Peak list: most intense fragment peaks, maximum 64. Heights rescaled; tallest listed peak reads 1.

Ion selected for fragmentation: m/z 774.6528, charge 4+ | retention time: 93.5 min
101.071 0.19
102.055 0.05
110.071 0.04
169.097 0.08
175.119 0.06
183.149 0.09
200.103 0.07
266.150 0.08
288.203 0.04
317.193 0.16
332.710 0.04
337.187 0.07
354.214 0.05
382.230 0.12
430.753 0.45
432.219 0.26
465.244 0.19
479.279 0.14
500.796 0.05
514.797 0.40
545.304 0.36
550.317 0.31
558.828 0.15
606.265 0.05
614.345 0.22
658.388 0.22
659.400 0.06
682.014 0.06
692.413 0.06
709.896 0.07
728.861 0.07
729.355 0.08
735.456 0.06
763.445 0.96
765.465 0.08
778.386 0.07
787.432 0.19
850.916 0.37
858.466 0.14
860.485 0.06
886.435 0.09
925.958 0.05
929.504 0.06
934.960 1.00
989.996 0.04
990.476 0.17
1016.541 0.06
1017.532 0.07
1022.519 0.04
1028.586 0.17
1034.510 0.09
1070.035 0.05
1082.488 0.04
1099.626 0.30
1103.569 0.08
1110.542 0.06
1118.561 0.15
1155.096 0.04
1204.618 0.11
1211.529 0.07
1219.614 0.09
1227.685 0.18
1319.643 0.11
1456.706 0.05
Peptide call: PLERPVAPPAAQPAPFHDTSSAAEILDAAR - 0.99
Monoisotopic mass: 3094.5836 Da | Error: -0.5 ppm | Intensity explained: 88% | Cleavages seen: 22 of 29 | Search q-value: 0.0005 | Precursor neutral mass: 3094.582 Da | Residues the ladder does not order: P1-V6, P15-F16
Fragment ions:
101.071 0.19 [immonium Q]
102.055 0.05 [immonium E]
110.071 0.04 [immonium H]
169.097 0.08 [internal-AP]
175.119 0.06 [y1+]
183.149 0.09 [a2+]
200.103 0.07 [internal-AQ]
266.150 0.08 [internal-APP]
288.203 0.04 [n/a]
317.193 0.16 [y3+]
332.710 0.04 [n/a]
337.187 0.07 [internal-APPA]
354.214 0.05 [n/a]
382.230 0.12 [b7++]
430.753 0.45 [b8++]
432.219 0.26 [y4+]
465.244 0.19 [internal-PPAAQ]
479.279 0.14 [b9++]
500.796 0.05 [n/a]
514.797 0.40 [b10++]
545.304 0.36 [y5+]
550.317 0.31 [b11++]
558.828 0.15 [n/a]
606.265 0.05 [n/a]
614.345 0.22 [b12++]
658.388 0.22 [y6+]
659.400 0.06 [n/a]
682.014 0.06 [n/a]
692.413 0.06 [b6+]
709.896 0.07 [n/a]
728.861 0.07 [y14++]
729.355 0.08 [n/a]
735.456 0.06 [a7+]
763.445 0.96 [b7+]
765.465 0.08 [n/a]
778.386 0.07 [y23+++]
787.432 0.19 [y7+]
850.916 0.37 [y16++]
858.466 0.14 [y8+]
860.485 0.06 [n/a]
886.435 0.09 [y17++]
925.958 0.05 [y18-H2O++]
929.504 0.06 [y9+]
934.960 1.00 [y18++]
989.996 0.04 [n/a]
990.476 0.17 [y19-NH3++]
1016.541 0.06 [y10+]
1017.532 0.07 [n/a]
1022.519 0.04 [n/a]
1028.586 0.17 [b10+]
1034.510 0.09 [y20++]
1070.035 0.05 [y21++]
1082.488 0.04 [n/a]
1099.626 0.30 [b11+]
1103.569 0.08 [y11+]
1110.542 0.06 [n/a]
1118.561 0.15 [y22++]
1155.096 0.04 [b23++]
1204.618 0.11 [y12+]
1211.529 0.07 [n/a]
1219.614 0.09 [b24++]
1227.685 0.18 [b12+]
1319.643 0.11 [y13+]
1456.706 0.05 [y14+]

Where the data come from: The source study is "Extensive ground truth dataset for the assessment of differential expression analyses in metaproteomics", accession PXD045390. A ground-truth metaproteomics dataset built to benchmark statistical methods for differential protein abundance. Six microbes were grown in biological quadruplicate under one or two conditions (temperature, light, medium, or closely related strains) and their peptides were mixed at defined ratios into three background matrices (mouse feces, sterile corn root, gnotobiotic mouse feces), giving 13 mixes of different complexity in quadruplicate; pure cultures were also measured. Digestion protease: trypsin. Instrument: Orbitrap Exploris 480; fragmentation: HCD.